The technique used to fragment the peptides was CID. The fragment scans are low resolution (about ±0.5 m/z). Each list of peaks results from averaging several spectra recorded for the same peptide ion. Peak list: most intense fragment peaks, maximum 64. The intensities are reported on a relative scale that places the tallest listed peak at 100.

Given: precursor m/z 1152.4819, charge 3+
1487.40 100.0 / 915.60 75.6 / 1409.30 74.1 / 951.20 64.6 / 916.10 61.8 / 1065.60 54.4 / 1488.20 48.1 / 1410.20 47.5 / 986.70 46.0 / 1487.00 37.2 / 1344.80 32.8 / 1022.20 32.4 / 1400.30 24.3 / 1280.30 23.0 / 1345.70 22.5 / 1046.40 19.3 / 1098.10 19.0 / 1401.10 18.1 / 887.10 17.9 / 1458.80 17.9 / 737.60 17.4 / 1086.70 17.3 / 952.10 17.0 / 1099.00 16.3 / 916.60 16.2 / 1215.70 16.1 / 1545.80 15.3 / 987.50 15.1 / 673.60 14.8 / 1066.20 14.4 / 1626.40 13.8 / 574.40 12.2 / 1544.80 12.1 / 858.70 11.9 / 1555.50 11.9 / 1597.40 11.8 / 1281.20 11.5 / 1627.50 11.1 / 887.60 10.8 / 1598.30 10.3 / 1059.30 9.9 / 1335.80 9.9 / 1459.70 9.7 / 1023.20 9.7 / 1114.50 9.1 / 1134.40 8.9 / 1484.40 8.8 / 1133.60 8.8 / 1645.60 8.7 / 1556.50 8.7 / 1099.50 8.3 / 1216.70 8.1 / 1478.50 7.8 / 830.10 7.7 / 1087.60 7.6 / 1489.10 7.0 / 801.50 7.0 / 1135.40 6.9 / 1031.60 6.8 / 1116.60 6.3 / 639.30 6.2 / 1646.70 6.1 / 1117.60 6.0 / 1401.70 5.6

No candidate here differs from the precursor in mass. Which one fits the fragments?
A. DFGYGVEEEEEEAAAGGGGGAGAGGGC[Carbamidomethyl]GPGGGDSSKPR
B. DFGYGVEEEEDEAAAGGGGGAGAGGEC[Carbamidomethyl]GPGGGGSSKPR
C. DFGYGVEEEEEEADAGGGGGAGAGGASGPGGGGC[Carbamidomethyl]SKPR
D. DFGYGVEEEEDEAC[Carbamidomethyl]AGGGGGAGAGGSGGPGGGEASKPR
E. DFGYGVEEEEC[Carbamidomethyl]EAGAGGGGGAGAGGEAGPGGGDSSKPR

DFGYGVEEEEEEAAAGGGGGAGAGGGC[Carbamidomethyl]GPGGGDSSKPR, candidate A. Matched b and y ions per candidate: 25 for A, 11 for B, 13 for C, 10 for D and 9 for E.

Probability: 99%
Assignments: y34²⁺ = 1487.40; y23²⁺ = 915.60; y32²⁺ = 1409.30; y24²⁺ = 951.20; y36³⁺ = 1065.60; y25²⁺ = 986.70; y31²⁺ = 1344.80; y26²⁺ = 1022.20; y32-H2O²⁺ = 1400.30; y30²⁺ = 1280.30; y35³⁺ = 1046.40; y22²⁺ = 887.10; y33²⁺ = 1458.80; y17²⁺ = 737.60; y27²⁺ = 1086.70; y29²⁺ = 1215.70; y15²⁺ = 673.60; y5 = 574.40; y18 = 1544.80; y21²⁺ = 858.70; b14 = 1555.50; y36²⁺ = 1597.40; y37³⁺ = 1114.50; b13 = 1484.40; b14 13C = 1556.50; y20²⁺ = 830.10; y19²⁺ = 801.50; b6 = 639.30